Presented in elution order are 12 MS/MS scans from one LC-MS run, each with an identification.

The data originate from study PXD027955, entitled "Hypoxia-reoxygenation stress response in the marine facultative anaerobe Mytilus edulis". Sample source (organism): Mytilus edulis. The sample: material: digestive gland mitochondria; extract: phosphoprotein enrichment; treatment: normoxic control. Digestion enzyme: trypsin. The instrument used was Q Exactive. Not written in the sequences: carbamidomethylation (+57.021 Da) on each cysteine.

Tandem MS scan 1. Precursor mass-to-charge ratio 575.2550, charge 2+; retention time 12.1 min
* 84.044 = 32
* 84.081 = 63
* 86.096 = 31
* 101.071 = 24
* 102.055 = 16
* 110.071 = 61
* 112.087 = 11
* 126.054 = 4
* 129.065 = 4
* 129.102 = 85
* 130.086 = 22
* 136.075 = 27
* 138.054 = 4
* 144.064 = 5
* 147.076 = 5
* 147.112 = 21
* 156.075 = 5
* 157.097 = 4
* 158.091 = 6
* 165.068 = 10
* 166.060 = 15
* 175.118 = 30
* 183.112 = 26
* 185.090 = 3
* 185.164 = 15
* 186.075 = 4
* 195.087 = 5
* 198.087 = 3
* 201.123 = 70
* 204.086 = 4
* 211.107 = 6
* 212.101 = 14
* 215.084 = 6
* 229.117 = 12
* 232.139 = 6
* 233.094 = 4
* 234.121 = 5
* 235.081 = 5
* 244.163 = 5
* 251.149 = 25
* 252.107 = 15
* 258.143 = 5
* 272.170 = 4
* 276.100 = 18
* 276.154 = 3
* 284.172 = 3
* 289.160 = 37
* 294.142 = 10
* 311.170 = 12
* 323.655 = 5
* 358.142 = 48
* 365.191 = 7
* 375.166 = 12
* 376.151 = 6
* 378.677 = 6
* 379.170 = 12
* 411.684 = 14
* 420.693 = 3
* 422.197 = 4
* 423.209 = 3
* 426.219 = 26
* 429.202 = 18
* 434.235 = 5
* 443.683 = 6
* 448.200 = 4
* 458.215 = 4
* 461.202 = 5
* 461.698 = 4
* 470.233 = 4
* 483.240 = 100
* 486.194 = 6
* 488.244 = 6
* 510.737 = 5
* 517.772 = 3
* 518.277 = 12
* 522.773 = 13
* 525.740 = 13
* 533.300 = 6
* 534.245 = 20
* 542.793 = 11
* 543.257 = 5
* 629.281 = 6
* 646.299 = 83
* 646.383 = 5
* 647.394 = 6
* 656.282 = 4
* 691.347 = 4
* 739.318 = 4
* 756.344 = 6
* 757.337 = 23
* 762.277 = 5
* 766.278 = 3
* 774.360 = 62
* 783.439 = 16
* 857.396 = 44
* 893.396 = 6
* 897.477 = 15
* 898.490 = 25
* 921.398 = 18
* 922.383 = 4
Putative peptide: EVM[Oxidation]QYGHGGR
Certainty: very likely
Also possible: none
Precursor error: -6.8 ppm | Stretches of unproven order: none
Annotation:
y1	175.118
y2	232.139
y3	289.160
y4	426.219
y5	483.240
y6	646.299
y6++	323.655
y7	774.360
y8	921.398
y8++	461.202
y9++	510.737
b2	229.117
b3	376.151
y1-NH3	158.091
y6-NH3	629.281
y7-NH3	757.337
y7-NH3++	379.170
y8-CH4SO	857.396
y8-CH4SO++	429.202
b2-H2O	211.107
b3-H2O	358.142
b4-H2O	486.194
a1	102.055
a2	201.123
p-CH4SO++	543.257
internal GH	195.087
internal GHG	252.107
internal M[Oxidation]Q	276.100
internal VM[Oxidation]Q	375.166
imm(E-H2O)	84.044
imm(Q)	101.071
imm(H)	110.071
imm(R-NH3)	112.087
imm(Y)	136.075
Likely also present: IHNHLVTTGR, 2+, precursor 574.32. Ions: b2 251.149, b3 365.191, y4 434.235, y5 533.300, y6 646.383, y7 783.439

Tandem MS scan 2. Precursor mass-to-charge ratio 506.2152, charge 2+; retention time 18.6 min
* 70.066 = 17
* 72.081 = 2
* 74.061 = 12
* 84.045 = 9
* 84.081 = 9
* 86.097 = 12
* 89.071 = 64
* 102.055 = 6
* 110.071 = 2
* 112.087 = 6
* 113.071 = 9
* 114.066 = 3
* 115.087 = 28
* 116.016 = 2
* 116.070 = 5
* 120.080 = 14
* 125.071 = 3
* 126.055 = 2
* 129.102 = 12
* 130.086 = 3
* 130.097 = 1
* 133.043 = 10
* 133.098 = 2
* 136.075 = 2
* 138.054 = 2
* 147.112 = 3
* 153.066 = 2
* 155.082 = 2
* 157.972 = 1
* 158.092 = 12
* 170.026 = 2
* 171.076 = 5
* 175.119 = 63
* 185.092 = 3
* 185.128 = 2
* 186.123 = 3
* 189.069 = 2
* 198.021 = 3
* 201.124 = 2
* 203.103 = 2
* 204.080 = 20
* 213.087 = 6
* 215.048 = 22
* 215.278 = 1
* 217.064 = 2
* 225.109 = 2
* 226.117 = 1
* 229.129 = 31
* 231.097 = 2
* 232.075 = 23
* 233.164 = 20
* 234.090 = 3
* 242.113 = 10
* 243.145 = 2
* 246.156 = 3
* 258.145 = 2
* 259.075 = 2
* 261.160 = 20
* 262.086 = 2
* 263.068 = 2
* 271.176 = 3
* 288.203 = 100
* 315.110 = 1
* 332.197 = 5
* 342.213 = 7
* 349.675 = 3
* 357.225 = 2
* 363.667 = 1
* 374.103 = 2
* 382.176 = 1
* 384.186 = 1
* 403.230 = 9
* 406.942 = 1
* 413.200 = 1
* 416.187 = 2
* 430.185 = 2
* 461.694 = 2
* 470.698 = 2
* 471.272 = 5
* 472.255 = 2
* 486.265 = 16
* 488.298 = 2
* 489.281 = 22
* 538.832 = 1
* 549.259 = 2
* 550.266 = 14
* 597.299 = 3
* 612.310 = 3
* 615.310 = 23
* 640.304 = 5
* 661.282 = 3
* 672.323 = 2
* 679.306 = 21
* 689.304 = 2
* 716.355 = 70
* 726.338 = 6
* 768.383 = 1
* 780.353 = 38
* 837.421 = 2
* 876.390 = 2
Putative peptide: ACTEM[Oxidation]DIR
Certainty: near certain
Also possible: none
Precursor error: -0.3 ppm | Stretches of unproven order: none
Annotation:
y1	175.119
y2	288.203
y3	403.230
y4	550.266
y5	679.306
y6	780.353
y7++	470.698
b2	232.075
y1-NH3	158.092
y2-NH3	271.176
y4-CH4SO	486.265
y5-CH4SO	615.310
y6-CH4SO	716.355
y7-CH4SO	876.390
y7-H2O++	461.694
b3-H2O	315.110
a2	204.080
imm(T)	74.061
imm(E-H2O)	84.045
imm(L/I)	86.097
imm(E)	102.055
imm(R-NH3)	112.087
imm(C(cam))	133.043

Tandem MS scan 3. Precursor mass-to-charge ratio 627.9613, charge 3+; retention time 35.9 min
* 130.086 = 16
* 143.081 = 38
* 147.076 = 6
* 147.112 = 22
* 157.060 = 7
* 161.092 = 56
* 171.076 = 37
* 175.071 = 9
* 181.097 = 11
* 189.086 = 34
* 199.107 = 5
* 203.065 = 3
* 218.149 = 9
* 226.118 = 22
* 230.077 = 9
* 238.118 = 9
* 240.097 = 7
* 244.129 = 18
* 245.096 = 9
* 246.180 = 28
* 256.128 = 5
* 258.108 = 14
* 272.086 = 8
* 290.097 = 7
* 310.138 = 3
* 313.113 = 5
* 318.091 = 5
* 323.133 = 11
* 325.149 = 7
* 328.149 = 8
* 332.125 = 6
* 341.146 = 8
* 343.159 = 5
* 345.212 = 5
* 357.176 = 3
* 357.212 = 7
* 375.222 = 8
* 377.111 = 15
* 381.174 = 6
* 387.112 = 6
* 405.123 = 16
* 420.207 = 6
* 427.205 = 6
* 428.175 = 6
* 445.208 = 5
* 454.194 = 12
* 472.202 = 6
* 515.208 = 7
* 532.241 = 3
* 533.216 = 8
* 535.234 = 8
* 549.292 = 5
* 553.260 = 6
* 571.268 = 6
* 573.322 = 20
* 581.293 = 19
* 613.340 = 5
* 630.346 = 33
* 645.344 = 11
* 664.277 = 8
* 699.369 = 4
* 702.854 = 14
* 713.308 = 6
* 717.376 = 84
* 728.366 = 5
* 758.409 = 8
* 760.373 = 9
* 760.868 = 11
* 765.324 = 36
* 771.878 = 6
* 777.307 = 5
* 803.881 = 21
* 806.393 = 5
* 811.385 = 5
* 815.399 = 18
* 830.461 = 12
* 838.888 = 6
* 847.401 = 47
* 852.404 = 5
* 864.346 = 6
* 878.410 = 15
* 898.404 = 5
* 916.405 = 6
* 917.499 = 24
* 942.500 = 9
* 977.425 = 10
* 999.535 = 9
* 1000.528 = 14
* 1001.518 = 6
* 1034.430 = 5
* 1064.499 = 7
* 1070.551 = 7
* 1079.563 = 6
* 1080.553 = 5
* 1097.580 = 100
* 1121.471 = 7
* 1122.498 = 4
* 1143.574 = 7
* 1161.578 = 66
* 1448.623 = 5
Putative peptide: STSSDDKPM[Oxidation]SISGPTEVK
Certainty: near certain
Also possible: none
Precursor error: -2.8 ppm | Stretches of unproven order: S1-T2, P8-M9, P14-T15
Annotation:
y1	147.112
y2	246.180
y3	375.222
y5	573.322
y6	630.346
y7	717.376
y8	830.461
y9	917.499
y11	1161.578
y11++	581.293
y12++	645.344
y13++	702.854
y14++	760.373
y15++	803.881
y16++	847.401
b2	189.086
y1-NH3	130.086
y3-H2O	357.212
y7-H2O	699.369
y10-CH4SO	1000.528
y11-CH4SO	1097.580
y11-H2O	1143.574
y11-CH4SO++	549.292
y12-CH4SO++	613.340
y14-CH4SO++	728.366
y15-CH4SO++	771.878
y16-CH4SO++	815.399
y16-NH3++	838.888
b2-H2O	171.076
b3-H2O	258.108
a2	161.092
internal SS-CO	147.076
internal SS-H2O	157.060
internal SS	175.071
internal PT-H2O	181.097
internal PT	199.107
internal SD	203.065
internal DK	244.129
internal PM[Oxidation]	245.096
internal SSD-H2O	272.086
internal SSD	290.097
internal PTE-H2O	310.138
internal SDD	318.091
internal PTE	328.149
internal PM[Oxidation]S	332.125
internal SGPT	343.159
internal SSDD	405.123
internal PM[Oxidation]SI	445.208
internal PM[Oxidation]SIS	532.241
y14++ isotope	760.868
Likely also present: SPAGPSPTNTIGR, 2+, precursor 627.83. Ions: b3 256.128, y7 758.409, y9 942.500, y11 1070.551

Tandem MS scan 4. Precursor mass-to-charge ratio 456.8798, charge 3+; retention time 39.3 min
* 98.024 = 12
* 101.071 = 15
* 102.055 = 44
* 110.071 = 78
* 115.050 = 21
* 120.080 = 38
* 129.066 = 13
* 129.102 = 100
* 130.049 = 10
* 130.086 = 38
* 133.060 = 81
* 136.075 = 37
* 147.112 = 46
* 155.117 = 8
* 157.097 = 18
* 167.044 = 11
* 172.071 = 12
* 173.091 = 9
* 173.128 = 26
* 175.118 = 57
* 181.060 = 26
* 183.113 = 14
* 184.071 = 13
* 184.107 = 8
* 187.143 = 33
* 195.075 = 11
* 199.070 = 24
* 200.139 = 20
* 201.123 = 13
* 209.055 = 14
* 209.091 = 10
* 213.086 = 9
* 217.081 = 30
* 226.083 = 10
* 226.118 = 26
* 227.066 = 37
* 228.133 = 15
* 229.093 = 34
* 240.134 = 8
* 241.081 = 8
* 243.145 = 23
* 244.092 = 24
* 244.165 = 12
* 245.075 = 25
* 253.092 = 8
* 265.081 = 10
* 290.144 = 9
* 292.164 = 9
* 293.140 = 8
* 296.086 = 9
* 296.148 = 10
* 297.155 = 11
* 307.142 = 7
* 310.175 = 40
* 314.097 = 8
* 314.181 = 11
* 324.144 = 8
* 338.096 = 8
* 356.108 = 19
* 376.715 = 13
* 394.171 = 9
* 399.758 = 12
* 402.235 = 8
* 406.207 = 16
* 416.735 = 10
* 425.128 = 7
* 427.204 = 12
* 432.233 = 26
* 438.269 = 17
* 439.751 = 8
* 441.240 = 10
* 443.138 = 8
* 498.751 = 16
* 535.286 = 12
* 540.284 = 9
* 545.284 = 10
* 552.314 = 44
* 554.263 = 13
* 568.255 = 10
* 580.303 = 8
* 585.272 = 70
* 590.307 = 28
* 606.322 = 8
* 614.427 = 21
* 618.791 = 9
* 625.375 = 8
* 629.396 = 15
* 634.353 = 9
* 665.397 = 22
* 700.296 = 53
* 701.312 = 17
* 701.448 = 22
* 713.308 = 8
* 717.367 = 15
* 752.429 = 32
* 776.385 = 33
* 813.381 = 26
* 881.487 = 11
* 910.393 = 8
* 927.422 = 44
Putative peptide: DQEDESLNKYK
Certainty: near certain
Also possible: none
Precursor error: -2.1 ppm | Stretches of unproven order: D1-Q2
Annotation:
y1	147.112
y2	310.175
y3	438.269
y4	552.314
y5	665.397
y6	752.429
y6++	376.715
y7++	441.240
y8++	498.751
b2	244.092
y1-H2O	129.102
y1-NH3	130.086
y2-H2O	292.164
y4-NH3	535.286
y7-H2O++	432.233
y9-H2O++	554.263
y10-NH3++	618.791
b2-H2O	226.083
b2-NH3	227.066
b3-NH3	356.108
internal NKY	406.207
imm(Q)	101.071
imm(E)	102.055
imm(Y)	136.075

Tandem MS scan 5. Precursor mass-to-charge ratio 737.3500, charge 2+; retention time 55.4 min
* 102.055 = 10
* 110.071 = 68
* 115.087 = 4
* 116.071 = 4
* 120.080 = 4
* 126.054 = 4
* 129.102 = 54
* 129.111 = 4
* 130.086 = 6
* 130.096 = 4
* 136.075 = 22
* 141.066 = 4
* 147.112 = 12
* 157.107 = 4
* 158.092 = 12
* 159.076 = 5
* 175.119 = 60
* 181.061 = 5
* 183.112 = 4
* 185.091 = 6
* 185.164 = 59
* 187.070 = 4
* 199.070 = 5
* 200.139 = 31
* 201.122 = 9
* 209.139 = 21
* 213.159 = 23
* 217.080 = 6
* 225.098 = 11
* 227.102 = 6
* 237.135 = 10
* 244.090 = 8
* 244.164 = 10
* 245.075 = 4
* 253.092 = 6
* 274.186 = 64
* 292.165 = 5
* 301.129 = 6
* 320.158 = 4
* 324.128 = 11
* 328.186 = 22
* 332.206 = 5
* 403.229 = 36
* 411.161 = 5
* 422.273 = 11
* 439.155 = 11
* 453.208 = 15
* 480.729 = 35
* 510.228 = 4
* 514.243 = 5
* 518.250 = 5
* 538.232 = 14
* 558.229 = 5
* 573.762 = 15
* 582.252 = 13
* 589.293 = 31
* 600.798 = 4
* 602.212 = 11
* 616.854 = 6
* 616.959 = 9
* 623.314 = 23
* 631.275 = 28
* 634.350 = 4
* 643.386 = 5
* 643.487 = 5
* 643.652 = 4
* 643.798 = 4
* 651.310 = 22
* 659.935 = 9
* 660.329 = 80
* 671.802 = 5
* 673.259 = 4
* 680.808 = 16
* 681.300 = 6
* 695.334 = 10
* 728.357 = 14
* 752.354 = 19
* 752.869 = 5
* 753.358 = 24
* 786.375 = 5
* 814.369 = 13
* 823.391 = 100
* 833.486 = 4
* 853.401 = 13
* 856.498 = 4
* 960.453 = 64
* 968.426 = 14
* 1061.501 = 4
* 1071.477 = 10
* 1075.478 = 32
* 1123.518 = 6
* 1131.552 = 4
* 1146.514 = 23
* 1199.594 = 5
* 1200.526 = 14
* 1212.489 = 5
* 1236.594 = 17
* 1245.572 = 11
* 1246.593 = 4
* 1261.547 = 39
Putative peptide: LVDADHYAADEVR
Certainty: near certain
Also possible: none
Precursor error: -2.8 ppm | Stretches of unproven order: none
Annotation:
y1	175.119
y2	274.186
y3	403.229
y4	518.250
y5	589.293
y6	660.329
y7	823.391
y8	960.453
y8++	480.729
y9	1075.478
y10	1146.514
y10++	573.762
y11	1261.547
y11++	631.275
y12++	680.808
b2	213.159
b3	328.186
b6	651.310
b7	814.369
b10	1071.477
b11	1200.526
y1-H2O	157.107
y1-NH3	158.092
y12-H2O++	671.802
a2	185.164
a6	623.314
a7	786.375
internal DA-CO	159.076
internal DA	187.070
internal DE-CO	217.080
internal DH-CO	225.098
internal DE	245.075
internal DH	253.092
internal HY	301.129
internal ADH	324.128
internal DADH	439.155
imm(E)	102.055
imm(H)	110.071
imm(Y)	136.075

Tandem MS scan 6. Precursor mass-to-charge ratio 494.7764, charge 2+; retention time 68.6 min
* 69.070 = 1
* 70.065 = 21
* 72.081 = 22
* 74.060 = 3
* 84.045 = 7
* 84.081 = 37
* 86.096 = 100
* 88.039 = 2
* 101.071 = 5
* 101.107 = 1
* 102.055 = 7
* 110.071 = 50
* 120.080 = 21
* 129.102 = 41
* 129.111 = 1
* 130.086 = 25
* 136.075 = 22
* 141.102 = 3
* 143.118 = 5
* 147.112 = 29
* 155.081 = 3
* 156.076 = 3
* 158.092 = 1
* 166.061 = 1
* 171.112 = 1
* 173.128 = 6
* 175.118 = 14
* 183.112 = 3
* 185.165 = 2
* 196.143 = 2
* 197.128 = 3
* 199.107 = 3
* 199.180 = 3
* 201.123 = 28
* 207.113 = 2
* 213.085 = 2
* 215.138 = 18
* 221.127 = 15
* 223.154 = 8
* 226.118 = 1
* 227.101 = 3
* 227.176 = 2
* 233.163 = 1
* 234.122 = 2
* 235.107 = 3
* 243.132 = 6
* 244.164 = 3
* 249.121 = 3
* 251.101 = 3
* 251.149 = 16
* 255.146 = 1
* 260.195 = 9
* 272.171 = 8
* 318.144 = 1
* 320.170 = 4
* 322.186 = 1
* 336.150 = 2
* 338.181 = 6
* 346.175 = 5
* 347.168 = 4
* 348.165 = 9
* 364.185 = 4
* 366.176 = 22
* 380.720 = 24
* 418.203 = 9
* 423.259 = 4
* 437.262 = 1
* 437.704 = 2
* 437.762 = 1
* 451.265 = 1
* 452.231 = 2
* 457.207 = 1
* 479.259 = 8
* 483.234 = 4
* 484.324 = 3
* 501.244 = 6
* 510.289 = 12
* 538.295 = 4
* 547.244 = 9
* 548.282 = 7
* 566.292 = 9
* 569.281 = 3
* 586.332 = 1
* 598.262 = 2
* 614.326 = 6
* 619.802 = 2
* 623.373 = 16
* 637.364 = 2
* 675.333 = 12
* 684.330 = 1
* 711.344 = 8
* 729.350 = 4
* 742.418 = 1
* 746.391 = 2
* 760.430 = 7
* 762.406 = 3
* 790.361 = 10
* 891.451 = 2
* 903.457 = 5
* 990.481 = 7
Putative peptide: DLHLSYLK
Certainty: near certain
Also possible: none
Precursor error: -0.7 ppm | Stretches of unproven order: none
Annotation:
y1	147.112
y2	260.195
y3	423.259
y4	510.289
y5	623.373
y6	760.430
y6++	380.720
y7++	437.262
b3	366.176
b4	479.259
b5	566.292
b6	729.350
y1-H2O	129.102
y1-NH3	130.086
y6-H2O	742.418
b3-H2O	348.165
b5-H2O	548.282
b6-H2O	711.344
a1	88.039
a2	201.123
a3	338.181
a4	451.265
a5	538.295
internal LH-CO	223.154
internal SY	251.101
internal LH	251.149
internal LSY-H2O	346.175
internal LSY	364.185
internal HLSY	501.244
imm(K-NH3)	84.081
imm(L/I)	86.096
imm(K)	101.107
imm(H)	110.071
imm(Y)	136.075
y7++ isotope	437.762

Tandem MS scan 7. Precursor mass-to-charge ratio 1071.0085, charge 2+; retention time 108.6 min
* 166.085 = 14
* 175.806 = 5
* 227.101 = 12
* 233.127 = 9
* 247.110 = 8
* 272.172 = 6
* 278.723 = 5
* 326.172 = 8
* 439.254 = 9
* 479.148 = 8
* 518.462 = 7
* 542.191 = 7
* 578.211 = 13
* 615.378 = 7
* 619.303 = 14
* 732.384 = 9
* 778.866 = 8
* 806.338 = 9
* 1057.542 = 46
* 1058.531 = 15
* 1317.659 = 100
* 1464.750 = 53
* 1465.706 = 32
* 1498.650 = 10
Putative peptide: VM[Oxidation]SDEVFPYPEVLTNEQK
Certainty: very likely
Also possible: none
Precursor error: -0.5 ppm | Stretches of unproven order: V1-M2, S3-E5, P8-Y9, P10-V12, T14-K18
Annotation:
y5	619.303
y6	732.384
y9	1057.542
y11	1317.659
y12	1464.750
b2	247.110
b5	578.211
b7-H2O	806.338
internal PE	227.101
internal PEV	326.172
internal PEVL	439.254

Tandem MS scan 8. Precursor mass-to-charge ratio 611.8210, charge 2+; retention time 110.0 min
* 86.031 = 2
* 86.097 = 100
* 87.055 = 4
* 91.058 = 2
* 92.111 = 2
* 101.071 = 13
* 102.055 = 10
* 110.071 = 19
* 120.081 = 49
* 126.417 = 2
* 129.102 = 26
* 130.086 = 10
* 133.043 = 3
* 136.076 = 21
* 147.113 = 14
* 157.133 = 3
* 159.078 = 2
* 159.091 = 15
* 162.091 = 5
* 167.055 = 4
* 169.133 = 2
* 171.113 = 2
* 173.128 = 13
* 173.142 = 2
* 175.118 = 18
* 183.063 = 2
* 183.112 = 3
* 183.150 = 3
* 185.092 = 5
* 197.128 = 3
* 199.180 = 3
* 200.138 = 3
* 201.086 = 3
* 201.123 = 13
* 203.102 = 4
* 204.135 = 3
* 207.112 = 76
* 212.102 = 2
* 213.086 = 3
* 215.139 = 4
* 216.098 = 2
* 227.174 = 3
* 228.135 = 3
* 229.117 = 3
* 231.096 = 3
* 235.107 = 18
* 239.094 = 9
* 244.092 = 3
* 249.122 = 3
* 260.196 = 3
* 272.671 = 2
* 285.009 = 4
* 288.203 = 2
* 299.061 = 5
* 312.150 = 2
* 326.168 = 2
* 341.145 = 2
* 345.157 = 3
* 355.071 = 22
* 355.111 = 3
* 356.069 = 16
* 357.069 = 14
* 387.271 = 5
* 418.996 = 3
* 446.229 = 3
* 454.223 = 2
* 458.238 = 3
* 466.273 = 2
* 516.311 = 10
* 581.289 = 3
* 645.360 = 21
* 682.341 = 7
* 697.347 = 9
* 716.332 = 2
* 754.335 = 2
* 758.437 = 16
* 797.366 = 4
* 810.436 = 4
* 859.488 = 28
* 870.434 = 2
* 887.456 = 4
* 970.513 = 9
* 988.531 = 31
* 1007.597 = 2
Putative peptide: SFETLEEVLR
Certainty: near certain
Also possible: none
Precursor error: +2.7 ppm | Stretches of unproven order: S1-F2
Annotation:
y1	175.118
y2	288.203
y3	387.271
y4	516.311
y5	645.360
y6	758.437
y7	859.488
y8	988.531
b2	235.107
y8-H2O	970.513
a2	207.112
internal TL-H2O	197.128
internal EV-CO	201.123
internal ET-CO	203.102
internal ET-H2O	213.086
internal TL	215.139
internal EV	229.117
internal ET	231.096
imm(L/I)	86.097
imm(E)	102.055
imm(F)	120.081

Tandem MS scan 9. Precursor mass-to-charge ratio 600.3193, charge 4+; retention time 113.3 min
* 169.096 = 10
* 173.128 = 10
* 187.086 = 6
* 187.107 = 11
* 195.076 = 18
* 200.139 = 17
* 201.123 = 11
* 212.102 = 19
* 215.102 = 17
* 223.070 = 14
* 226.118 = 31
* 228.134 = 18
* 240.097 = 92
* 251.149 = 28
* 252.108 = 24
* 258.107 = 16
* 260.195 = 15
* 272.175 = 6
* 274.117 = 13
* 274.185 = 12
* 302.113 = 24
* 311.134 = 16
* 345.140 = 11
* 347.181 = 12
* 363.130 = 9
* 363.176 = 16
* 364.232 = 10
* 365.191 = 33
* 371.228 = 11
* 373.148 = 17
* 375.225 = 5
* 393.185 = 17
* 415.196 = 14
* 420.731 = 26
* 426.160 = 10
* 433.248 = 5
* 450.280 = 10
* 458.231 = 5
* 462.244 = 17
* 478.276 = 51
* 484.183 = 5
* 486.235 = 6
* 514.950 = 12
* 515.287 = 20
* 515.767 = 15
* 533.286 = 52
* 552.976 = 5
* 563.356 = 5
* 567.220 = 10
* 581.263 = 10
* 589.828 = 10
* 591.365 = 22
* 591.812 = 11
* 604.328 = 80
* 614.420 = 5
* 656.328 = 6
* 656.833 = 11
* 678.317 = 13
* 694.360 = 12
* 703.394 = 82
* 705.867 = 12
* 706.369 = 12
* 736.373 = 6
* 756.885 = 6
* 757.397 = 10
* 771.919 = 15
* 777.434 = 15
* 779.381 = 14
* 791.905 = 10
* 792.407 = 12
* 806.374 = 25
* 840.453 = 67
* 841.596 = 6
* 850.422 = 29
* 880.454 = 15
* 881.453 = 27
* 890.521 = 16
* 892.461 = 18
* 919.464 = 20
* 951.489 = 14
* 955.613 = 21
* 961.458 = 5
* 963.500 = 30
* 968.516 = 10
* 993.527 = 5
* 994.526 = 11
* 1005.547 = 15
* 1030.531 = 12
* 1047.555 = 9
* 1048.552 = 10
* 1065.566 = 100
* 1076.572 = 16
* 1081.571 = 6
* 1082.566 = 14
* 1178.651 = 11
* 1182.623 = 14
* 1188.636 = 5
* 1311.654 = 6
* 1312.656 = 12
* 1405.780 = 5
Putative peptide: EQADWLLHNIIPQHVSEQLK
Certainty: near certain
Also possible: none
Precursor error: +1.7 ppm | Stretches of unproven order: E1-Q2, A3-L7, N9-I10, S16-Q18, L19-K20
Annotation:
y2	260.195
y5	604.328
y6	703.394
y7	840.453
y7++	420.731
y8	968.516
y9	1065.566
y9++	533.286
y10	1178.651
y10++	589.828
y12	1405.780
y13++	771.919
y13+++	514.950
b2	258.107
y3-NH3	371.228
y8-NH3	951.489
y9-H2O	1047.555
b2-H2O	240.097
b3-H2O	311.134
b4-H2O	426.160
internal SEQ	345.140
internal PQH	363.176
internal LLH	364.232
internal LHN	365.191
internal ADW	373.148
internal DWL	415.196
internal PQHV	462.244
internal LLHN	478.276
internal ADWL	486.235
internal PQHVSE	678.317
y13+++ isotope	515.287
y9-H2O isotope	1048.552

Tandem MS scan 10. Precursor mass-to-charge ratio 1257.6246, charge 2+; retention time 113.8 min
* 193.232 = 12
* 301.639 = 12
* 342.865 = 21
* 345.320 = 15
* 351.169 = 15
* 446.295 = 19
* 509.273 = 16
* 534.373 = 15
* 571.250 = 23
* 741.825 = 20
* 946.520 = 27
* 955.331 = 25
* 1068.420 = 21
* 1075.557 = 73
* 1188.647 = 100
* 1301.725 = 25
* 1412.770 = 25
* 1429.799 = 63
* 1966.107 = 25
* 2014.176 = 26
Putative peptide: INNNDDDGNIQILENGDTLSIVK
Certainty: very likely
Also possible: none
Precursor error: +4.0 ppm | Stretches of unproven order: I1-D5, D6-I10, N15-L19, S20-K23
Annotation:
y4	446.295
y9	946.520
y10	1075.557
y11	1188.647
y12	1301.725
y13	1429.799
b5	571.250
y13-NH3	1412.770
b9-NH3	955.331
b10-NH3	1068.420

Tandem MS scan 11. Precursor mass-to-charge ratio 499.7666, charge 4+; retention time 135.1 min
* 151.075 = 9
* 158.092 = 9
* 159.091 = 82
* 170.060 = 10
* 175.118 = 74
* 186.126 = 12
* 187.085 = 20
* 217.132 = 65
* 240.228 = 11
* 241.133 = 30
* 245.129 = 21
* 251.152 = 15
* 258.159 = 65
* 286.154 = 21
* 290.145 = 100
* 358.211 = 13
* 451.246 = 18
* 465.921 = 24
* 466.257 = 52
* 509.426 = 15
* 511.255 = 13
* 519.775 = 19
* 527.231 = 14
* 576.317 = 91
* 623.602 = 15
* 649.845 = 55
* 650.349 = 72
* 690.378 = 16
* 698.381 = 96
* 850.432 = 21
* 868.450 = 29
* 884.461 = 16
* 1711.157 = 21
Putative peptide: ESVWVPFLHLLNRDDR
Certainty: very likely
Also possible: none
Precursor error: +2.3 ppm | Stretches of unproven order: E1-V5, L10-D14
Annotation:
y1	175.118
y2	290.145
y7++	451.246
y8++	519.775
y9++	576.317
y10++	649.845
y11++	698.381
y11+++	465.921
y1-NH3	158.092
y7-NH3	884.461
y8-NH3++	511.255
internal PF-CO	217.132
internal PF	245.129
internal LH	251.152
internal VW-CO	258.159
internal VW	286.154
internal PFL	358.211
imm(W)	159.091
y10++ isotope	650.349

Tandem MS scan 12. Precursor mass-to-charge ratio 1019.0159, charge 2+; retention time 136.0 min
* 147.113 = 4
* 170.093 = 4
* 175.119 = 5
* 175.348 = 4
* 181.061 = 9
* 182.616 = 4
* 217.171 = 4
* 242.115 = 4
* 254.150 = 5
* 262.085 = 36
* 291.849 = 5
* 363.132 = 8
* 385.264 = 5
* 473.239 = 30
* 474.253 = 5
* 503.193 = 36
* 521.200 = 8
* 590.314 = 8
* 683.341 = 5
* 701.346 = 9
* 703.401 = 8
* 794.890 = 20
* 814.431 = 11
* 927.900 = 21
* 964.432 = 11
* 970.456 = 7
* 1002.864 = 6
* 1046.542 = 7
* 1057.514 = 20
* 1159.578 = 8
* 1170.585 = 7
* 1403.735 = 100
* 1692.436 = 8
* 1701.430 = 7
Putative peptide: NM[Oxidation]TSAIPFLDVEINEISK
Certainty: very likely
Also possible: none
Precursor error: +1.8 ppm | Stretches of unproven order: N1-M2, S4-A5, P7-L9, D10-E12, N14-S17
Annotation:
y1	147.113
y5	590.314
y6	703.401
y9	1046.542
y12	1403.735
b2	262.085
b3	363.132
b5	521.200
y7-H2O	814.431
b5-H2O	503.193
internal PFLD	473.239
internal PFLDVE	701.346